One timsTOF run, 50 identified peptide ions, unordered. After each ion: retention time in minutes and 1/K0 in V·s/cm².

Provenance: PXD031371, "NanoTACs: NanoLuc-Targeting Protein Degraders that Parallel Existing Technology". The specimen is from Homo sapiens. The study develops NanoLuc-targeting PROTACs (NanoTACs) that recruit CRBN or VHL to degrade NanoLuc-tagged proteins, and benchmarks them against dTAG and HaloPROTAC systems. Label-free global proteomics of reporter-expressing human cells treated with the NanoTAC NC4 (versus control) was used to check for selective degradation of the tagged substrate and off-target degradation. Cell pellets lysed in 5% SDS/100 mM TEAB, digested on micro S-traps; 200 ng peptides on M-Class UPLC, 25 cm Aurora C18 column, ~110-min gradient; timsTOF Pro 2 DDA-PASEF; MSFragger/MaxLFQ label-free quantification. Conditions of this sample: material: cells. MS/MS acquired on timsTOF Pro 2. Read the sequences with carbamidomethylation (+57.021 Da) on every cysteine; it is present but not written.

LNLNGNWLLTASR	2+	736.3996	93.9	0.997
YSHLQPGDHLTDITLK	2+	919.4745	64.3	1.077
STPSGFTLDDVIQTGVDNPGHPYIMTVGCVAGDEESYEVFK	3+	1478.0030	108.6	1.229
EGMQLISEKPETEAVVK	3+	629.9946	66.8	0.857
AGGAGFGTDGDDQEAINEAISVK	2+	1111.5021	84.5	1.173
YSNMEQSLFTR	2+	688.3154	69.1	0.931
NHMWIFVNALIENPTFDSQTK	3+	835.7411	107.0	0.930
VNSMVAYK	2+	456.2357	39.6	0.773
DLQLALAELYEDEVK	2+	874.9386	109.3	1.143
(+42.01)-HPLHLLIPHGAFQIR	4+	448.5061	82.1	0.823
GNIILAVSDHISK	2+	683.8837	72.8	0.983
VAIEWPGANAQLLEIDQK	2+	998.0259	99.6	1.147
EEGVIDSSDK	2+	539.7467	34.2	0.832
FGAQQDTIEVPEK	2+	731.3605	60.0	0.967
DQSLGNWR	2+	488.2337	51.2	0.777
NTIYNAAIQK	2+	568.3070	47.0	0.867
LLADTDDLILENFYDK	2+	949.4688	104.8	1.125
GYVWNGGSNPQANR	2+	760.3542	50.2	0.982
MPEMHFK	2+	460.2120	45.0	0.792
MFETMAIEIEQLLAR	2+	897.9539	116.4	1.102
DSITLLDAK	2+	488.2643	51.8	0.809
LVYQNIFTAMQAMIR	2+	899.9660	113.4	1.085
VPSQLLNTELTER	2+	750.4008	73.9	0.993
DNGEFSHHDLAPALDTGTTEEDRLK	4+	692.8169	67.7	0.944
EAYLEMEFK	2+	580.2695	77.6	0.900
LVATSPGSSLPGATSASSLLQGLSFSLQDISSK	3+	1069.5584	113.5	1.185
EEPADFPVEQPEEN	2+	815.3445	73.4	0.977
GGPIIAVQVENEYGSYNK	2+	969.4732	82.8	1.107
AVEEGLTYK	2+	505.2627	43.8	0.820
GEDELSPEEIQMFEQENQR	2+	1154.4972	89.4	1.197
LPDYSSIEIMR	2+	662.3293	85.8	0.936
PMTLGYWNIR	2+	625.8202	89.5	0.914
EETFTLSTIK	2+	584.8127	69.5	0.870
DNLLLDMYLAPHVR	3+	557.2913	100.2	0.837
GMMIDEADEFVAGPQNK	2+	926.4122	88.0	1.053
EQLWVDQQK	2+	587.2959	52.3	0.886
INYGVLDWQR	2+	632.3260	83.5	0.907
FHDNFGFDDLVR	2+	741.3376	85.9	0.985
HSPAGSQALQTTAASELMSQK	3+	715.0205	65.3	0.964
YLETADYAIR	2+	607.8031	63.3	0.905
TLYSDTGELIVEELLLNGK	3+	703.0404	113.4	0.956
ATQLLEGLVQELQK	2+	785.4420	101.8	1.030
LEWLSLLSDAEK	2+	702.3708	105.4	0.992
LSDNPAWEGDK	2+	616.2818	47.5	0.880
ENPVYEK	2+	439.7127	14.4	0.762
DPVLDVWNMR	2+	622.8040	94.7	0.908
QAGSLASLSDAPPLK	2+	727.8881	72.2	0.974
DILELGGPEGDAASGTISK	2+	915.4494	85.1	1.097
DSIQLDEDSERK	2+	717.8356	40.1	0.951
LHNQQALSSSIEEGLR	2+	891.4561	60.1	1.074